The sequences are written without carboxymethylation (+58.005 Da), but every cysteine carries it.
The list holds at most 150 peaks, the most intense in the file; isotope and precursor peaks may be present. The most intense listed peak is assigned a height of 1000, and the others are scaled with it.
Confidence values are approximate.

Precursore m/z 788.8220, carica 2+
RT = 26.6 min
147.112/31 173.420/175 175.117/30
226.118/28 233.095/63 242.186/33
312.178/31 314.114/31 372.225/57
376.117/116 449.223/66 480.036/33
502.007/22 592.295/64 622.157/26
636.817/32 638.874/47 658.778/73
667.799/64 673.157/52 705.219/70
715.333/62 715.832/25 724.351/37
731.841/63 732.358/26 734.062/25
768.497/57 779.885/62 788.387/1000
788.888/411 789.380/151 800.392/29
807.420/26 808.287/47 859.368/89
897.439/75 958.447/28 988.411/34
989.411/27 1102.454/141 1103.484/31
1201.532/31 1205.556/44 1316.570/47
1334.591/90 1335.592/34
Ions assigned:
175.117,y1
233.095,a2
312.178,y2
376.117,b3
658.778,y11++
859.368,y7
988.411,y8
989.411,y8 13C
1102.454,y9
1201.532,y10
ID: CVDVNECETGVHR
Estimated probability: 99%
Modifications: only the fixed ones; Elemental formula: C61H97N19O26S2; Calculated monoisotopic mass: 1575.6294 Da; Precursor mass error: +0.1 ppm; Share of listed intensity explained: 17%; Cleavages seen: 7 of 12; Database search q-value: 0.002

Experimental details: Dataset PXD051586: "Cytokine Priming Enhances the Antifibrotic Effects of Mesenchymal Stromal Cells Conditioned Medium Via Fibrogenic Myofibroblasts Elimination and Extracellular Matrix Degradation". The biological material was derived from Homo sapiens. Sample details: strain: adipose-derived mesenchymal stromal cells; material: conditioned medium; treatment: none (resting); extract: proteins retained on 3 kDa filter. The proteins underwent trypsin digestion. Acquired on Orbitrap Fusion.